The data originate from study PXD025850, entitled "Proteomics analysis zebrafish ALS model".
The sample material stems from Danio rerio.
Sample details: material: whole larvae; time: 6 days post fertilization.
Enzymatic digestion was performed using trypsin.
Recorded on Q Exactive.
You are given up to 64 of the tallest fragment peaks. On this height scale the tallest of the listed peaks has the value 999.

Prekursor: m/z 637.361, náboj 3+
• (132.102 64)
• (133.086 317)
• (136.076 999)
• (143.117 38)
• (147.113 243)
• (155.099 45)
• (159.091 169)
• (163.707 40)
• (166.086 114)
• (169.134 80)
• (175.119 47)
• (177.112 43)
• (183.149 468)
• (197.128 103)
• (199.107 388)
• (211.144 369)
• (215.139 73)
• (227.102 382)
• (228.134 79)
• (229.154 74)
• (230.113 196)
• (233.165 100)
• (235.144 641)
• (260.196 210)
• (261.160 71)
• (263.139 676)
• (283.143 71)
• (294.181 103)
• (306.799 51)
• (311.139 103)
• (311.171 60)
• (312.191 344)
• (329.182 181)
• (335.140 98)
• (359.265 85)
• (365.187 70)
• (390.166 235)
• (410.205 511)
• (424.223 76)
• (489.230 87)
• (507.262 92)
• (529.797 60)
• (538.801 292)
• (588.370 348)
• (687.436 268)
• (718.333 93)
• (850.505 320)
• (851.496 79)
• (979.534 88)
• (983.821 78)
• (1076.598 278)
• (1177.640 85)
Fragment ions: 147.113 = y1 | 260.196 = y2 | 359.265 = y3 | 588.370 = y5 | 687.436 = y6 | 850.505 = y7 | 979.534 = y8 | 1076.598 = y9 | 538.801 = y9(2+) | 1177.640 = y10 | 263.139 = b2 | 410.205 = b3 | 529.797 = y9-18(2+) | 235.144 = a2 | 183.149 = internal-LP-28 | 197.128 = internal-IT-18 | 199.107 = internal-TP | 211.144 = internal-LP | 215.139 = internal-IT | 227.102 = internal-PE | 228.134 = internal-QV | 230.113 = internal-TQ | 233.165 = internal-FL-28 | 261.160 = internal-FL | 283.143 = internal-YF-28 | 294.181 = internal-PIT-18 | 311.139 = internal-YF | 311.171 = internal-VTQ-18 | 312.191 = internal-PIT | 329.182 = internal-VTQ | 390.166 = internal-PEY | 424.223 = internal-YFL | 489.230 = internal-PEYV | 136.076 = immonium Y
Shortlist:
1) VYFLPITPEYVTQVIK, probability 99%
PTMs: none | Elemental formula: C94H144N18O24 | Calculated mass: 1909.0601 Da | Explained intensity: 84% | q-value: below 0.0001 | From protein: Multifunctional protein CAD (cad, A0A8M3AL15) | Residues: 452-467 | Taxon: Danio rerio | Measured neutral mass: 1909.061 Da | Residues the ladder does not order: V1-Y2, L4-I6, T12-Q13